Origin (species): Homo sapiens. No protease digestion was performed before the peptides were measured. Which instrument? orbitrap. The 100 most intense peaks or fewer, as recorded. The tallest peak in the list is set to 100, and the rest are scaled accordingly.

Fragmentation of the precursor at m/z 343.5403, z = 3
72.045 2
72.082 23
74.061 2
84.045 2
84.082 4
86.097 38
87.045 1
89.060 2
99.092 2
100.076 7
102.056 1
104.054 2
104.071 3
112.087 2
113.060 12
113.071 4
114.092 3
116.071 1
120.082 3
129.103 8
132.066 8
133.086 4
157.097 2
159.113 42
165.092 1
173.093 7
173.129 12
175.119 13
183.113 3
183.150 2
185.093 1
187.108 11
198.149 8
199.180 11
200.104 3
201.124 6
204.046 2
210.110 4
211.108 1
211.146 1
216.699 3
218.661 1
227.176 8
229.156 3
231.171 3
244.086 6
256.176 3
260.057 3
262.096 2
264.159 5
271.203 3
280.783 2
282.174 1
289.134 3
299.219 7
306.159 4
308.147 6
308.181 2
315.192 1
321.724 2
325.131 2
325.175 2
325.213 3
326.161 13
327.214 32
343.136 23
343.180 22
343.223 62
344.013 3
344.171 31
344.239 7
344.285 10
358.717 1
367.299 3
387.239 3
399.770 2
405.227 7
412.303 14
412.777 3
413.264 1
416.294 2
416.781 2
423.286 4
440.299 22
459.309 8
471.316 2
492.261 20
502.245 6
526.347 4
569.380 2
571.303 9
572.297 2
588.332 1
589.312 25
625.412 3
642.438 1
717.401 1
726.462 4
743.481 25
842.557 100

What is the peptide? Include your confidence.
RVALPSVMR
Est. probability: 0.99
Not ruled out: none

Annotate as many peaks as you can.
86.097 immonium L/I
327.214 b3
589.312 y5
72.082 immonium V
440.299 b4
492.261 y4
412.303 a4
175.119 y1
571.303 y5-H2O
299.219 a3
405.227 y3
306.159 y2
289.134 y2-NH3
256.176 b2
112.087 immonium R-NH3
104.054 immonium M